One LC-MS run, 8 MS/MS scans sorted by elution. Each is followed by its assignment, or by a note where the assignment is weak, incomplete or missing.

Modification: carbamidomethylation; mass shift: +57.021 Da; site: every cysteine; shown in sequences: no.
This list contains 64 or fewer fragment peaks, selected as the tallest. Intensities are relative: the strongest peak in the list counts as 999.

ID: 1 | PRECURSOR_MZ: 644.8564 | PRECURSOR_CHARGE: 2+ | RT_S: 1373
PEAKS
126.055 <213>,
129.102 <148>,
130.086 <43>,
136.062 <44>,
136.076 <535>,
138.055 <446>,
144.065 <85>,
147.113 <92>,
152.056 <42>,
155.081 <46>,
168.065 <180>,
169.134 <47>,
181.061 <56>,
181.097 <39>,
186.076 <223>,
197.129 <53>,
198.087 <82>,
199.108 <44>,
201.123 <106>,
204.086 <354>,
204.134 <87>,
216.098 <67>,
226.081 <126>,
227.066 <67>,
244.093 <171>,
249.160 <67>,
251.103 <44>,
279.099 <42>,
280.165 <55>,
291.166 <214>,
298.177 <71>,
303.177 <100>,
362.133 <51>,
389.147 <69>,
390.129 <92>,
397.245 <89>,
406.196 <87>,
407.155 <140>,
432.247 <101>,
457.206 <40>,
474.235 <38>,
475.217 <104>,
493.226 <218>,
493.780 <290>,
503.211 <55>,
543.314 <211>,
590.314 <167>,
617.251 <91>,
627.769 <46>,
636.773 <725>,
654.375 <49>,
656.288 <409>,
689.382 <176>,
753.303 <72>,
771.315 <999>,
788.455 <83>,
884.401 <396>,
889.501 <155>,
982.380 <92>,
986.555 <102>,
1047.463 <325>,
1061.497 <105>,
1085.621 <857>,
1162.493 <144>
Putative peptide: VPTVVSAPTSK plus O-linked sugar of composition HexNAc1 (+203.079 Da), site not determined - very likely
Peak assignments:
y1	147.113
y4	432.247
y6	590.314
y7	689.382
y8	788.455
y9	889.501
y10	986.555
y10²⁺	493.780
b2	197.129
b3	298.177
b4	397.245
y1-H2O	129.102
y1-NH3	130.086
b3-H2O	280.165
a2	169.134
oxonium HexNAc fragment	138.055
oxonium HexNAc fragment	144.065
oxonium HexNAc-2H2O	168.065
oxonium HexNAc-H2O	186.076
oxonium HexNAc	204.086
Y0²⁺	543.314
Y0	1085.621

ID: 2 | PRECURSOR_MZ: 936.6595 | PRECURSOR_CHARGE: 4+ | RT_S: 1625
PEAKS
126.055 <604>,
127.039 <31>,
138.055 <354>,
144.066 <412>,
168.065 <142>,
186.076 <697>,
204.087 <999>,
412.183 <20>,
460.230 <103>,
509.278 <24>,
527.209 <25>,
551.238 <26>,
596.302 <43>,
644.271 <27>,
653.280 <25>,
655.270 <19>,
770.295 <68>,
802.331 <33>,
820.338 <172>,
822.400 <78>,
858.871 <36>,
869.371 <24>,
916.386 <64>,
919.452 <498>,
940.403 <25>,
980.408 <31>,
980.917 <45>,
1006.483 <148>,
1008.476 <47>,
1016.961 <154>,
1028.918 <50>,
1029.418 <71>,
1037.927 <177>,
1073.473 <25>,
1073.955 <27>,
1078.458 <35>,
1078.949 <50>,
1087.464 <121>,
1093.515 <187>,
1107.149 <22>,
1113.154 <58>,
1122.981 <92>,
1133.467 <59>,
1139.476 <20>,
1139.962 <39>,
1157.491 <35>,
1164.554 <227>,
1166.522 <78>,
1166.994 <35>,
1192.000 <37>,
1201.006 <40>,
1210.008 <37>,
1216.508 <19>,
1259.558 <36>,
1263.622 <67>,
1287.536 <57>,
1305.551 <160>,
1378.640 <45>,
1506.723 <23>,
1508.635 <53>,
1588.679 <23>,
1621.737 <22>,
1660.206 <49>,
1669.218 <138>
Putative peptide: no peptide assigned

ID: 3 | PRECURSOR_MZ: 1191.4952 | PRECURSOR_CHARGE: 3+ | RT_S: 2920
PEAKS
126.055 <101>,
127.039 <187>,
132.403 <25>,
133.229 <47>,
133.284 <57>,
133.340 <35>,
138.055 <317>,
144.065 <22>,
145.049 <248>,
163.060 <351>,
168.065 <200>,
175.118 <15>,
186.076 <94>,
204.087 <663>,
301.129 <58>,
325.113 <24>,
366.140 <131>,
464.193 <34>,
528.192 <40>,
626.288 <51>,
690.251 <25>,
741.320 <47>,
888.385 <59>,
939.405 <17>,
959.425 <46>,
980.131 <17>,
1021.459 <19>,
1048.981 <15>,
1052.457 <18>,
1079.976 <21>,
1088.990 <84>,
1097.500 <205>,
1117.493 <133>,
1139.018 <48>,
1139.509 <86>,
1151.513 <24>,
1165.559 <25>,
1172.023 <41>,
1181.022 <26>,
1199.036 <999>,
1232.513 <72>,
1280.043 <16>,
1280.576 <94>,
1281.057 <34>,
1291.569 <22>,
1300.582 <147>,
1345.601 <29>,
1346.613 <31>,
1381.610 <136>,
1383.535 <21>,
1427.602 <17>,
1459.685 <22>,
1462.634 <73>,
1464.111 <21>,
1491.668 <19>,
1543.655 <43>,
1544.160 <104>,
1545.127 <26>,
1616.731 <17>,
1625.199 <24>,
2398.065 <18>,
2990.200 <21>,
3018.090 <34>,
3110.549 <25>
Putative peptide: YHYN[Glycan:HexNAc2Hex6]GTLLDGTAFDNSYSR - very likely
Error: +3.3 ppm
Bond coverage: 11 of 18
Protein match: Peptidyl-prolyl cis-trans isomerase FKBP10 (Fkbp10, Q61576)
Order taken from the database: Y1-H2, G5-L7, G10-T11, N15-S18
Peak assignments:
y1	175.118
y5	626.288
y6	741.320
y7	888.385
y8	959.425
y10	1117.493
y11	1232.513
y12	1345.601
y15	1616.731
b2	301.129
b3	464.193
oxonium HexNAc fragment	138.055
oxonium HexNAc fragment	144.065
oxonium HexNAc-2H2O	168.065
oxonium HexNAc-H2O	186.076
oxonium HexNAc	204.087
oxonium HexHexNAc	366.140
oxonium Hex2HexNAc	528.192
Y0²⁺	1097.500
Y1²⁺	1199.036
Y2²⁺	1300.582
Y3²⁺	1381.610
Y4²⁺	1462.634
Y5²⁺	1543.655
y12 iso1	1346.613
Y5²⁺ iso1	1544.160

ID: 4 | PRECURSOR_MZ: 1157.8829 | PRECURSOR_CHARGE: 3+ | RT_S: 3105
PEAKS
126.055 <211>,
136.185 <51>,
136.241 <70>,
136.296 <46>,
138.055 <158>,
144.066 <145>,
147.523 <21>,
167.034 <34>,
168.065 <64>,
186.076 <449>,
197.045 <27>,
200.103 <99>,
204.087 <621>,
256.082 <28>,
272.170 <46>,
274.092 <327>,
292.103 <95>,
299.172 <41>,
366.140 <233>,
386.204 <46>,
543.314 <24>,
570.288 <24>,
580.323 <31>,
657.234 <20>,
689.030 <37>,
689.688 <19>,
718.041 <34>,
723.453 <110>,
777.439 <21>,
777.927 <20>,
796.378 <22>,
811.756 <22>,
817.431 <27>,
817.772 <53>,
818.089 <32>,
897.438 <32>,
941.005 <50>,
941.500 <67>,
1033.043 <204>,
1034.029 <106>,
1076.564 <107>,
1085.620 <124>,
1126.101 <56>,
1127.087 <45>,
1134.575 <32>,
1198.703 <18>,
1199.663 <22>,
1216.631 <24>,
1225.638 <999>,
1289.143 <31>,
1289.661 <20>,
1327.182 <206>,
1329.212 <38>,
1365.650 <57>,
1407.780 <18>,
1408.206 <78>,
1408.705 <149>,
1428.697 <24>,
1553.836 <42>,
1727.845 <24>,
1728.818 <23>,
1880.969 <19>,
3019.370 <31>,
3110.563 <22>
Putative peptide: AQVSPSPETPEEIPQHPQLLPR, carrying O-linked sugar of composition HexNAc2Hex2NeuAc1 (+1021.360 Da) at an undetermined site - very likely
Peak assignments:
y2	272.170
y6	723.453
y9	1085.620
y9²⁺	543.314
y10	1198.703
y13	1553.836
y13²⁺	777.439
y16	1880.969
y16²⁺	941.005
y18²⁺	1033.043
y19²⁺	1076.564
y19³⁺	718.041
y20²⁺	1126.101
b2	200.103
b3	299.172
b4	386.204
b6	570.288
b8	796.378
b9	897.438
b13	1365.650
b16	1727.845
oxonium HexNAc fragment	138.055
oxonium HexNAc fragment	144.066
oxonium HexNAc-2H2O	168.065
oxonium HexNAc-H2O	186.076
oxonium HexNAc	204.087
oxonium NeuAc-H2O	274.092
oxonium NeuAc	292.103
oxonium HexHexNAc	366.140
oxonium HexHexNAcNeuAc	657.234
Y0³⁺	817.431
Y0²⁺	1225.638
Y1²⁺	1327.182
Y0³⁺ iso1	817.772
y16²⁺ iso1	941.500

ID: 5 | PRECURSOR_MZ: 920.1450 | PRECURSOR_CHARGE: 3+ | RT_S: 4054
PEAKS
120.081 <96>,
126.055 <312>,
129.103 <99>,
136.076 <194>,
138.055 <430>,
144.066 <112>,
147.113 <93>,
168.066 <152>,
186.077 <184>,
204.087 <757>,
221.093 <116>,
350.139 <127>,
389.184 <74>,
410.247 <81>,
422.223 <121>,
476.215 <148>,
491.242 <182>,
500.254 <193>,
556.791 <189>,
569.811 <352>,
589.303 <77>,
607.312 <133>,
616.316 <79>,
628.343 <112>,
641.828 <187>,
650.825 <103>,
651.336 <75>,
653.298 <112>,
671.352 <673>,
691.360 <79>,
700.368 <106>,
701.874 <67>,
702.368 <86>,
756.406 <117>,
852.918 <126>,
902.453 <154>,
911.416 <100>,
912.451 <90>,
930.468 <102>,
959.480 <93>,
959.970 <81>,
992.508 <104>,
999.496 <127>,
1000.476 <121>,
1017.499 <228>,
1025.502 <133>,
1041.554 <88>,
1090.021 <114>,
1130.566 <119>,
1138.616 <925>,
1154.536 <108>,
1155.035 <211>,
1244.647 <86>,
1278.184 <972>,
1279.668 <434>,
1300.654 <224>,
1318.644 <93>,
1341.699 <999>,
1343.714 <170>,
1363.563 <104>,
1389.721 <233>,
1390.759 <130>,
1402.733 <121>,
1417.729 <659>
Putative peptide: RETIQQSSSLTSVPPTTFSLTFK + O-linked sugar of composition HexNAc1 (+203.079 Da) (site open) - very likely
Peak assignments:
y1	147.113
y9	1041.554
y10	1138.616
y10²⁺	569.811
b5	628.343
b6	756.406
b7²⁺	422.223
b8	930.468
b9	1017.499
b10	1130.566
b11²⁺	616.316
b12	1318.644
b13	1417.729
y1-H2O	129.103
b8-H2O	912.451
b9-H2O	999.496
b9-NH3	1000.476
b9-H2O²⁺	500.254
b10-H2O²⁺	556.791
b11-H2O²⁺	607.312
b12-H2O	1300.654
b12-H2O²⁺	650.825
b13-H2O²⁺	700.368
oxonium HexNAc fragment	138.055
oxonium HexNAc fragment	144.066
oxonium HexNAc-2H2O	168.066
oxonium HexNAc-H2O	186.077
oxonium HexNAc	204.087
Y0²⁺	1278.184
F immonium	120.081

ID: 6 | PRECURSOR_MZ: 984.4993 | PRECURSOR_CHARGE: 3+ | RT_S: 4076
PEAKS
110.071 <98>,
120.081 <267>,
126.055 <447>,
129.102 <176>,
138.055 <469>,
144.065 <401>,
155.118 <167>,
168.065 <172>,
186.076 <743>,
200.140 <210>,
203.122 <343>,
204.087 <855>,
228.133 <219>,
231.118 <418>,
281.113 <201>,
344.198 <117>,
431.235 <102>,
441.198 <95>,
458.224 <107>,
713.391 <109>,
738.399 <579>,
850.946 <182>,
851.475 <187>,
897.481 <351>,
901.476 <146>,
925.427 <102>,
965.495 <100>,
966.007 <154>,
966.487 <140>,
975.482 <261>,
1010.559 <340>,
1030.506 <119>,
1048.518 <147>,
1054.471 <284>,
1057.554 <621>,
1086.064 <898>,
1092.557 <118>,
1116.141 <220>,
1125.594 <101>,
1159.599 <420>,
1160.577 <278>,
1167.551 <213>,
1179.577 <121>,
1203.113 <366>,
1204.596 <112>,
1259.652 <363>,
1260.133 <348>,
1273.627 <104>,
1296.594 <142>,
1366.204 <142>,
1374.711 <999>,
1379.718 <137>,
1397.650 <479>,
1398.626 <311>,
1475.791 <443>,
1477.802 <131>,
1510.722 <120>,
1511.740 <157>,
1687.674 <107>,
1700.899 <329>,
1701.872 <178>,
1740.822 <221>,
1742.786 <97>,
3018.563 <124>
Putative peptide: VMLSFGPSGATPQPPGVDLPSPSRPEK plus O-linked sugar of composition HexNAc1 (+203.079 Da), site not determined - very likely
Peak assignments:
y6	713.391
y8	897.481
y9	1010.559
y10	1125.594
y14	1475.791
y14²⁺	738.399
y16	1700.899
y16²⁺	850.946
y17²⁺	901.476
y19²⁺	965.495
y21²⁺	1057.554
y22²⁺	1086.064
y23²⁺	1159.599
y24²⁺	1203.113
y25²⁺	1259.652
b2	231.118
b3	344.198
b4	431.235
b11	1048.518
b13	1273.627
y1-H2O	129.102
b11-H2O	1030.506
a2	203.122
oxonium HexNAc fragment	138.055
oxonium HexNAc fragment	144.065
oxonium HexNAc-2H2O	168.065
oxonium HexNAc-H2O	186.076
oxonium HexNAc	204.087
Y0²⁺	1374.711
F immonium	120.081

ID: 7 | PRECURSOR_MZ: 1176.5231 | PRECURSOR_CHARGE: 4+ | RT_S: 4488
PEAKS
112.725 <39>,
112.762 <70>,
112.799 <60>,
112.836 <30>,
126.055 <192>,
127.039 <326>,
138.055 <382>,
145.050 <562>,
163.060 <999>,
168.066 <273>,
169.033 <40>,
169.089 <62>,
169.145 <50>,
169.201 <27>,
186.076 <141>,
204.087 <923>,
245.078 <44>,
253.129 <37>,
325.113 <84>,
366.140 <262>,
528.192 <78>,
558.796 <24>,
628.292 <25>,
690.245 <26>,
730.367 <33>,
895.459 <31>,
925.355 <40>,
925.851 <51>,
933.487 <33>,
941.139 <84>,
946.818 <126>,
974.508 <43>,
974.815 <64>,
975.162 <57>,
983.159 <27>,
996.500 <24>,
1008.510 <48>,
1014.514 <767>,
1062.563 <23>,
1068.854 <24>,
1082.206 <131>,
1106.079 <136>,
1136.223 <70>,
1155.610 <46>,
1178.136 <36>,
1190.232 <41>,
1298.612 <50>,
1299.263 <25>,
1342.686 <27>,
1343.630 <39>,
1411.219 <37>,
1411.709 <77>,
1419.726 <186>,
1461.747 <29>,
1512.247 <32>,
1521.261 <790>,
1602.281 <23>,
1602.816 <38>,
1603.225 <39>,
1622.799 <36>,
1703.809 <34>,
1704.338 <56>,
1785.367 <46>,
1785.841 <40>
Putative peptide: DEIGN[Glycan:HexNAc2Hex9]VSTSHLLILDDSVEMEIRPR - very likely
Error: +1.3 ppm
Bond coverage: 6 of 24
Protein match: Dolichyl-diphosphooligosaccharide--protein glycosyltransferase subunit 1 (Rpn1, Q91YQ5)
Order taken from the database: D1-E2, I3-N5, T8-I13, L14-D16, S17-R25
Peak assignments:
y9²⁺	558.796
y12²⁺	730.367
y18²⁺	1062.563
y19²⁺	1106.079
y20²⁺	1155.610
b2	245.078
b6	628.292
oxonium HexNAc fragment	138.055
oxonium HexNAc-2H2O	168.066
oxonium HexNAc-H2O	186.076
oxonium HexNAc	204.087
oxonium HexHexNAc	366.140
oxonium Hex2HexNAc	528.192
Y0³⁺	946.818
Y1³⁺	1014.514
Y2³⁺	1082.206
Y3³⁺	1136.223
Y4³⁺	1190.232
Y0²⁺	1419.726
Y1²⁺	1521.261
Y2²⁺	1622.799

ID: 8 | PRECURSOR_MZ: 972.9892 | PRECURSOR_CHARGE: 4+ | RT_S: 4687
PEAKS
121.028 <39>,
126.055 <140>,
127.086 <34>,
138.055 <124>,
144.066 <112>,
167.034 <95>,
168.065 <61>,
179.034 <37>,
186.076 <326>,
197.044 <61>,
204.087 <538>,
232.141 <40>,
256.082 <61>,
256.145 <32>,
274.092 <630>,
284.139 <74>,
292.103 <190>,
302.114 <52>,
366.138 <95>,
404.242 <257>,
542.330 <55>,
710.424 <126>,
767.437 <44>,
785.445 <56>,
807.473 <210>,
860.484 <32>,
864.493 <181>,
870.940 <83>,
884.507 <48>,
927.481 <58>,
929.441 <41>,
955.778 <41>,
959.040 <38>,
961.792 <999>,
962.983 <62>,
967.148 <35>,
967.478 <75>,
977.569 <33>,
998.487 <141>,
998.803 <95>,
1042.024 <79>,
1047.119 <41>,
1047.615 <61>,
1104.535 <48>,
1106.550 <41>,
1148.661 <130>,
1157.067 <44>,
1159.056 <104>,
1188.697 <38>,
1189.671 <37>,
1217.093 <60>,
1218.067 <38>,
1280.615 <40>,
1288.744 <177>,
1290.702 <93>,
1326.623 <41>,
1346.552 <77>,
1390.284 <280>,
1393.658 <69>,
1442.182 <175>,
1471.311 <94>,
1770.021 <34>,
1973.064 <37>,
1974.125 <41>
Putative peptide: unidentified

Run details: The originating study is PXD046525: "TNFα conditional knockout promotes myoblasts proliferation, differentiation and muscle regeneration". Taxonomy: Mus musculus. Experimental condition: material: primary myoblasts; genotype: floxed control (Tnf flox); time: 2 days differentiation; extract: nuclear protein fraction. Digestion enzyme: trypsin. Spectra were recorded on Orbitrap Exploris 480 using HCD fragmentation.